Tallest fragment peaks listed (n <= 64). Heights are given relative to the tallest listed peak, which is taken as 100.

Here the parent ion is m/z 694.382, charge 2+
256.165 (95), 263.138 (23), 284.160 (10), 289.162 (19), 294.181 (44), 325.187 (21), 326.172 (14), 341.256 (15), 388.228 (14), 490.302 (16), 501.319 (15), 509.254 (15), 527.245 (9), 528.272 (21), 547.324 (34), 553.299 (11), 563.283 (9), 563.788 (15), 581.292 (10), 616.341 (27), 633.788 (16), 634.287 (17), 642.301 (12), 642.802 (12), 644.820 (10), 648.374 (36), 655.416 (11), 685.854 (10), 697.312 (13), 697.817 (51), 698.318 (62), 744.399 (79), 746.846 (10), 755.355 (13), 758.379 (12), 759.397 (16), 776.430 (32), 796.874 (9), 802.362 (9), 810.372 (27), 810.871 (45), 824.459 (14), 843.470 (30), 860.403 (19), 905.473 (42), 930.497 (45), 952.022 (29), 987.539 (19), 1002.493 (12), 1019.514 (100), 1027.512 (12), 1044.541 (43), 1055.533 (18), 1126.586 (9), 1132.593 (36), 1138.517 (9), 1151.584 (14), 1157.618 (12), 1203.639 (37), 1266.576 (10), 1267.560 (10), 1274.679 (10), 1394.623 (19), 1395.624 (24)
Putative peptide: LAALNEQTGPVFK 0.99
Modifications: none
Theoretical neutral mass: 1386.7507 Da
Matched intensity: 34%
Bonds covered: 10 of 12
Protein: Sugar transferase (HNV28_18195, A0A7Y4MRQ6)
Location: 368-380
Organism: Myxococcus xanthus
Measured neutral mass: 1386.749 Da
Fragment assignments: {"b3": 256.165, "y2": 294.181, "y4": 490.302, "y5": 547.324, "y6": 648.374, "y7-NH3": 759.397, "y7": 776.430, "y8": 905.473, "y9-NH3": 1002.493, "y9": 1019.514, "y10": 1132.593, "y11": 1203.639, "y12": 1274.679}

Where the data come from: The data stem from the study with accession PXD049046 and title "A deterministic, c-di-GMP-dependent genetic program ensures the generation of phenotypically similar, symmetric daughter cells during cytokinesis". Species of origin: Myxococcus xanthus. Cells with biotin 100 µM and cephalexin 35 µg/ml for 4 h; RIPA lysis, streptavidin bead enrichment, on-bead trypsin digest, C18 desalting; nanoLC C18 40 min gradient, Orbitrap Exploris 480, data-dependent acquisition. Experimental condition: material: cells; treatment: biotin 100 µM and cephalexin 35 µg/ml; time: 4 h; medium: 1% CTT liquid medium; extract: streptavidin enrichment of biotinylated proteins, on-bead tryptic digest. enzyme=trypsin. Which instrument and fragmentation? Orbitrap Exploris 480 and HCD.